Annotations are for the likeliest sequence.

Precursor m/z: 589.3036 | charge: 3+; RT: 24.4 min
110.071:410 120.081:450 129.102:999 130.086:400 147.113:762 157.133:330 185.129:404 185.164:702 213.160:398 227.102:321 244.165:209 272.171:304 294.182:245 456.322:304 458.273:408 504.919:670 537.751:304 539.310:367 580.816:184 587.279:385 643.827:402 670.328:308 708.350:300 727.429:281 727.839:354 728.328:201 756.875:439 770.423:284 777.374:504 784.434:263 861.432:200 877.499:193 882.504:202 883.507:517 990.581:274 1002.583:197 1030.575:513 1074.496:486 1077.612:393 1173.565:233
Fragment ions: 147.11 is y1 +K; 456.32 is y4 +PLV; 670.33 is y11(2+); 727.84 is y12(2+) +D; 777.37 is y13(2+) +V; 213.16 is b2 +VL; 129.10 is y1-H2O; 130.09 is y1-NH3; 185.16 is a2; 110.07 is immonium H; 120.08 is immonium F
Hits:
1. VLVDHCEEHTFPLVK	0.90
PTMs: none
Calculated monoisotopic mass: 1764.8869 Da
Precursor error: +1.2 ppm
Explained intensity: 37%
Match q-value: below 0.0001
From protein: TatD-related deoxyribonuclease (Amuc_0988, B2UQT2)
Residues: 167-181
Organism: Akkermansia muciniphila
Order not shown by the fragments: V1-L2, H5-F11, P12-V14

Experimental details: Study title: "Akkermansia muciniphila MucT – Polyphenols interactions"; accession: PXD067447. The sample analysed here came from Akkermansia muciniphila ATCC BAA-835. Sample details: strain: MucT (ATCC BAA-835); material: cells; medium: basal medium; treatment: vehicle control; time: 21 h. Protein digestion was performed with trypsin. The measurements used Orbitrap Exploris 480 as the mass spectrometer and HCD for fragmentation.